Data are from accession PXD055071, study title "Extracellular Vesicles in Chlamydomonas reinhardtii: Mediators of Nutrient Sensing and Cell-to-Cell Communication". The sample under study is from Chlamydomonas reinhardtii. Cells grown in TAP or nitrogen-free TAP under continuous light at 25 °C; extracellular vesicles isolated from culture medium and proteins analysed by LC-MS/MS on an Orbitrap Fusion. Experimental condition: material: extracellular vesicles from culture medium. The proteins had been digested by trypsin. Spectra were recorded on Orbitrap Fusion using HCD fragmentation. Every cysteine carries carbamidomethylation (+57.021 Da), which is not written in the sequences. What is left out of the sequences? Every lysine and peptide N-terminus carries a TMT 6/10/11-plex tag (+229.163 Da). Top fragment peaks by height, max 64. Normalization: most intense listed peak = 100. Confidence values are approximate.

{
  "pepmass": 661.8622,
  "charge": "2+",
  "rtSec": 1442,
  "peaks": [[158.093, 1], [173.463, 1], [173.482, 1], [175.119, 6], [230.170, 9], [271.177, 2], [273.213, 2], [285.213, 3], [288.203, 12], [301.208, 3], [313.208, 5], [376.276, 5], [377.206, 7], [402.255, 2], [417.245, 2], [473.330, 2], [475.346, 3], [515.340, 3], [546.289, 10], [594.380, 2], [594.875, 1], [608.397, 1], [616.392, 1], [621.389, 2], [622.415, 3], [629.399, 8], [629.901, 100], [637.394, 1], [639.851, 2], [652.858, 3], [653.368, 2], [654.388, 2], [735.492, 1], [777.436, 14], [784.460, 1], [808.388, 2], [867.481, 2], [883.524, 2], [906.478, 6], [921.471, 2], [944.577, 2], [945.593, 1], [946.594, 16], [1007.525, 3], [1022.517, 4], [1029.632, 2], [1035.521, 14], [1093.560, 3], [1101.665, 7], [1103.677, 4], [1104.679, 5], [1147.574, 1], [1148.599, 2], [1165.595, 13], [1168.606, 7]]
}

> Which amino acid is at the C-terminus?
Residue: arginine (R).

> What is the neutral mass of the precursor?
Result 1321.710 Da; calc: (m/z − 1.00728) × 2.

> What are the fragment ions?
158.093 y1-17, 175.119 y1, 230.170 tag ion, 271.177 y2-17, 273.213 a1, 288.203 y2, 301.208 b1, 402.255 b2, 417.245 y3, 515.340 b3, 546.289 y4, 652.858 prec-18(2+), 777.436 b5, 808.388 y6, 906.478 b6, 921.471 y7, 1007.525 a7, 1022.517 y8, 1035.521 b7, 1148.599 b8

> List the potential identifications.
* ATLFDEEIR | almost certain, 99%

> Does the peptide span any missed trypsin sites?
No site was missed.

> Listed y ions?
y1, y2, y3, y4, y6, y7 and y8.

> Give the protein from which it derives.
Golgi apparatus protein 1 (CHLRE_12g503500v5, A0A2K3D338), residues 416 to 424.